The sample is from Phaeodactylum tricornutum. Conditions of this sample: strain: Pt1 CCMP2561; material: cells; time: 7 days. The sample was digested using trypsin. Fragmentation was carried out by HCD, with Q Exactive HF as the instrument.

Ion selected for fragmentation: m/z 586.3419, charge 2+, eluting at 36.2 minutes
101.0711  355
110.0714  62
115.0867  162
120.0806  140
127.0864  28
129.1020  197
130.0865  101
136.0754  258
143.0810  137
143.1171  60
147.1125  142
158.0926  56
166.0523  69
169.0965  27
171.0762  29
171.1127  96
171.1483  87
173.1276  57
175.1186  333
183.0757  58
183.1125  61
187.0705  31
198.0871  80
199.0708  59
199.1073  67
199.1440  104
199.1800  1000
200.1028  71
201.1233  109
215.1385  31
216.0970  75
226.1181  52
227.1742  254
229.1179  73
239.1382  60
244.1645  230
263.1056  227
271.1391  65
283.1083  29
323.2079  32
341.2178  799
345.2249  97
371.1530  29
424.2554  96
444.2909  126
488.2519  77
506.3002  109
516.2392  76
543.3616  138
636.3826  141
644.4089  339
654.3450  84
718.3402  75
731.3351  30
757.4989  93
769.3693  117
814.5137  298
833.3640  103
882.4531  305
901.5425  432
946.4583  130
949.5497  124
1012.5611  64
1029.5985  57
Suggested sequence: AAQSGLTVVAVR
Chance of being right: 99%
Mods: none; Molecular formula: C50H90N16O16; Calculated mass: 1170.6721 Da; Matched intensity: 31%; Cleavages seen: 9 of 11; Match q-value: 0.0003; Protein's organism: Phaeodactylum tricornutum; Stretches of unproven order: A10-V11
Marked peaks: Imm-Q 101.0711 | a2 115.0867 | b2 143.0810 | y1-NH3 158.0926 | y1 175.1186 | b3 271.1391 | y3 345.2249 | y4 444.2909 | y10-H2O 2+ 506.3002 | y5 543.3616 | y6 644.4089 | y7 757.4989 | y8 814.5137 | y9 901.5425 | y10-NH3 1012.5611 | y10 1029.5985